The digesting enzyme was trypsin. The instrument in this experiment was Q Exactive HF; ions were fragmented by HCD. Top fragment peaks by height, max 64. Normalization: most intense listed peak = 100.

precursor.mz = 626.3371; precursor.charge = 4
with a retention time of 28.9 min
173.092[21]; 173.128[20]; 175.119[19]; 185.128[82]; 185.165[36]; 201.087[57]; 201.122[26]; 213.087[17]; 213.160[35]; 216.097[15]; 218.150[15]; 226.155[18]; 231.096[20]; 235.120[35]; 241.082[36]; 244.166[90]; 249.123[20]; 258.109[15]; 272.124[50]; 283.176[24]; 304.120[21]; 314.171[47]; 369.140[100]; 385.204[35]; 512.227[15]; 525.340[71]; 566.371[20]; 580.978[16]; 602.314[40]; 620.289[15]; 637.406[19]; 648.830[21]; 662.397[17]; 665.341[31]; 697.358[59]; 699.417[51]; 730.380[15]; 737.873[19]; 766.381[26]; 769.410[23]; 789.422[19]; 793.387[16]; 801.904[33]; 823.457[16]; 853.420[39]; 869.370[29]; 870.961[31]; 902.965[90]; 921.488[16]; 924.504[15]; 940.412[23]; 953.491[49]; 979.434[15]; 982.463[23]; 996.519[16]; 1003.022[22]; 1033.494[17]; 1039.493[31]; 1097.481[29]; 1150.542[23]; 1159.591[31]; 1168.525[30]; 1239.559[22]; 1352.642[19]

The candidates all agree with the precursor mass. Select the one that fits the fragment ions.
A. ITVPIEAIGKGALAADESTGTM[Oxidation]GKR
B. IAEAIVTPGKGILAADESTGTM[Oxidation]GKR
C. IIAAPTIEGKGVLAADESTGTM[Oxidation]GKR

Option B. b and y ions matched in the spectrum: 11 for A, 19 for B and 10 for C.

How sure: firm, 99%
Fragment matches:
y1+	175.119
b2+	185.128
internal AAD	258.109
internal AEA	272.124
internal PGK	283.176
b3+	314.171
b4+	385.204
y18+++	602.314
y12++	620.289
y6+	665.341
y22+++	730.380
y7+	766.381
y8-CH4SO+	789.422
y8+	853.420
y18-CH4SO++	870.961
y18++	902.965
y19-CH4SO++	921.488
y19++	953.491
y9+	982.463
y20++	1003.022
y10-CH4SO+	1033.494
y10+	1097.481
y23++	1159.591
y11+	1168.525
y12+	1239.559
y13+	1352.642